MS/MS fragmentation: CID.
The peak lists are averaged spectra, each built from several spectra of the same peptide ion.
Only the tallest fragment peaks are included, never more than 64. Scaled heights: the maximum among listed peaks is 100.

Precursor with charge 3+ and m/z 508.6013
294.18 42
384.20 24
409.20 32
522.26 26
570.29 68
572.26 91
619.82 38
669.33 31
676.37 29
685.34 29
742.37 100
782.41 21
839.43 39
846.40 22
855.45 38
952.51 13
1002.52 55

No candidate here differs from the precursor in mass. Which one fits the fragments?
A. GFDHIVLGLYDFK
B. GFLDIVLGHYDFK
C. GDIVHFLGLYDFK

Chosen: C (GDIVHFLGLYDFK). Per candidate, the matched b and y ions number 11 for A, 4 for B and 15 for C.

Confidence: confident, 99%
Identified fragments: y2+ 294.18 | y3+ 409.20 | y4+ 572.26 | y5+ 685.34 | y6+ 742.37 | y7+ 855.45 | y8+ 1002.52 | y9++ 570.29 | y10++ 619.82 | y11++ 676.37 | b5+ 522.26 | b6+ 669.33 | b7+ 782.41 | b8+ 839.43 | b9+ 952.51 | VHF internal 384.20